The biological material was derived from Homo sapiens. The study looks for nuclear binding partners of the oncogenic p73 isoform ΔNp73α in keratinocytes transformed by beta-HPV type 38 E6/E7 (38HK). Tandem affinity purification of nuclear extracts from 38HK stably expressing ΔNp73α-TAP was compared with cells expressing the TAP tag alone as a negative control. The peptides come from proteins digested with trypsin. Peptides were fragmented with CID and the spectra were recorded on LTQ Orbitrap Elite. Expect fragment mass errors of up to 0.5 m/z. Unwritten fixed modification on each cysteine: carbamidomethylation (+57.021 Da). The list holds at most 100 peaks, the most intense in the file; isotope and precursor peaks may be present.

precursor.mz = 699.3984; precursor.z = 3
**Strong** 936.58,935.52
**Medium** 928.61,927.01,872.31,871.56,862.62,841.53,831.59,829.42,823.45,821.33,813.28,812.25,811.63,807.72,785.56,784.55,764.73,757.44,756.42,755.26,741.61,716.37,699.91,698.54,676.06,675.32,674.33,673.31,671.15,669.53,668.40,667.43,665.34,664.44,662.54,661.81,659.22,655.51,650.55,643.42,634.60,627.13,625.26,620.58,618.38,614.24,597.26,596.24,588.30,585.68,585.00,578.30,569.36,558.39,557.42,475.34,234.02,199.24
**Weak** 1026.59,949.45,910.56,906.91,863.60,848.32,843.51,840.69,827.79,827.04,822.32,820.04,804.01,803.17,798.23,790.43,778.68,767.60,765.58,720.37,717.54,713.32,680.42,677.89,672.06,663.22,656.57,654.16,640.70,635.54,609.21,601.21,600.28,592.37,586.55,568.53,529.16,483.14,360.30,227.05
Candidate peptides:
- ILGATIENSRIVLQIDNAR (very strong)
Modifications: none; Formula: C90H158N28O29; Precursor error: -0.8 ppm; From protein: Keratin, type I cytoskeletal 19 (KRT19, P08727); Protein positions: 141-159; Taxon: Homo sapiens; Order taken from the database: T5-I6, E7-I11, N17-R19
What each peak is: y(17)^2 at 935.52, y(13)^2 at 764.73, b(12)^2 at 634.60, b(14)^2 at 755.26, y(15)^2 at 871.56, b(11)^2 at 585.00, y(6) at 716.37, y(7) at 829.42, y(4) at 475.34, b(6) at 569.36, y(5) at 588.30, b(15)^2 at 811.63, y(8) at 928.61, a(2) at 199.24, y(6) isotope at 717.54, b(2) at 227.05, b(7)-H2O at 680.42, y(3) at 360.30, y(16)^2 at 906.91, y(8)-H2O at 910.56